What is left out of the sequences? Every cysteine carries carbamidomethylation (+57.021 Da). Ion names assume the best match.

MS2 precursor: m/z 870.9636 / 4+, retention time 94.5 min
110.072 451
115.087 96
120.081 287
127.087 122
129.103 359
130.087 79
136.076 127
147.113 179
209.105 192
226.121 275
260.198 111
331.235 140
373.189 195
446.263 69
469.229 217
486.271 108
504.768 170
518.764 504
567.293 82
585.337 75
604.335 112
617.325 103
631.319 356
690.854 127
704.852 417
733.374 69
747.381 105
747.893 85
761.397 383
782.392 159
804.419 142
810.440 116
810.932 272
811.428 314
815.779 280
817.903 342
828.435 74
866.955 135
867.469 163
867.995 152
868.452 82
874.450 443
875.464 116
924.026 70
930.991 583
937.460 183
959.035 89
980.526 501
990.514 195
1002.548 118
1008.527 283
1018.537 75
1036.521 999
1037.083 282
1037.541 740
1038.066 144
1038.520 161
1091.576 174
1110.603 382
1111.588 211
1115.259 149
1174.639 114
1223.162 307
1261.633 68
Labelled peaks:
147.113: y1
260.198: y2
331.235: y3
446.263: y4
604.335: y6
733.374: y7
804.419: y8
990.514: y10
782.392: y16(2+)
817.903: y17(2+)
874.450: y18(2+)
930.991: y19(2+)
980.526: y20(2+)
1110.603: y22(2+)
1174.639: y23(2+)
1223.162: y24(2+)
815.779: y24(3+)
1091.576: y32(3+)
1115.259: y33(3+)
209.105: b2
937.460: b9
469.229: b9(2+)
1036.521: b10
518.764: b10(2+)
567.293: b11(2+)
1261.633: b12
631.319: b12(2+)
704.852: b13(2+)
761.397: b14(2+)
810.932: b15(2+)
867.469: b16(2+)
924.026: b17(2+)
129.103: y1-18
130.087: y1-17
1008.527: a10
226.121: PQ internal
373.189: PQF internal
486.271: SRIE internal
110.072: imm. H
120.081: imm. F
811.428: b15(2+) 13C
Shortlist: {"HAGSRIEEGVPQFLVLLAAGRSSDSVAESADALK": 0.99}
Modifications: none; Matched intensity: 75%; Bond coverage: 20 of 33; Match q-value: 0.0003; From protein: Collagen alpha-3(VI) chain isoform X2 (COL6A3, A0A6J0UD58); Taxon: Pogona vitticeps; Measured neutral mass: 3479.825 Da; Order not fixed by the main ion series: G3-G9, A19-D24, S25-V26, S29-A30

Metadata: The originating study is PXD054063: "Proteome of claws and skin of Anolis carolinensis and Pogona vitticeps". Species in the dataset: Anolis carolinensis and Pogona vitticeps. Conditions of this sample: material: back skin. The digest was prepared with trypsin. Acquisition details: instrument Orbitrap Exploris 480, fragmentation HCD.